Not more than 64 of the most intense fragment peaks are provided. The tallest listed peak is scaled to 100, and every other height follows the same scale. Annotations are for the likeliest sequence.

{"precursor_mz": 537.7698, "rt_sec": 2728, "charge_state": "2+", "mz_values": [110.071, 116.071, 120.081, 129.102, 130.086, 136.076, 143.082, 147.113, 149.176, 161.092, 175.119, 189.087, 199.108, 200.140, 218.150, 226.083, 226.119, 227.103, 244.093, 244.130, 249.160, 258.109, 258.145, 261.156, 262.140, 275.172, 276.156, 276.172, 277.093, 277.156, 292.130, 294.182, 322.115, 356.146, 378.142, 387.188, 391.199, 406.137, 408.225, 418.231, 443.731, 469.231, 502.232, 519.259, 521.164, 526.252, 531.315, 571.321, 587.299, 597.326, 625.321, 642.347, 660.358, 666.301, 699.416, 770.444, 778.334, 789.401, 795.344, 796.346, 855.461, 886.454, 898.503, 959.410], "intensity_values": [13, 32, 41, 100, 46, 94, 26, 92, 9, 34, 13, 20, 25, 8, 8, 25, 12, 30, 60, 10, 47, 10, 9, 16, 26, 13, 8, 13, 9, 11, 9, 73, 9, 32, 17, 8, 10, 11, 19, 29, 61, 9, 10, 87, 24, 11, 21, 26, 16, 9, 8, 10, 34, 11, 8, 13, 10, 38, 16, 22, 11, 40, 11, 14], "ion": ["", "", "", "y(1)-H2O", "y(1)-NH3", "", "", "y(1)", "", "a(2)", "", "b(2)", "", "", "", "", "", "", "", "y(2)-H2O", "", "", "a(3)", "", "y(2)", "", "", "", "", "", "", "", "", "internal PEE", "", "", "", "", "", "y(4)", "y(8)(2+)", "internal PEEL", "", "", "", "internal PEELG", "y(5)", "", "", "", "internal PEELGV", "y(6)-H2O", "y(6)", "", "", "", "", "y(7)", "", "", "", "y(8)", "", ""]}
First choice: STPEELGVDK
Confidence: 99%
Share of listed intensity explained: 39% | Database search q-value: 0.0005 | Organism: Fusobacterium nucleatum | Observed mass: 1073.525 Da | Stretches of unproven order: S1-T2, G7-V8

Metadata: The sample was sourced from Fusobacterium nucleatum subsp. nucleatum ATCC 23726. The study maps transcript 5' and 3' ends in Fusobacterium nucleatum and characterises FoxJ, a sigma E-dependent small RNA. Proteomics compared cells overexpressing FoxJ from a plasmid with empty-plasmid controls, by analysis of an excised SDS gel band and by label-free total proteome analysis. Protease for the digest: trypsin. The instrument in this experiment was Orbitrap Fusion; ions were fragmented by HCD.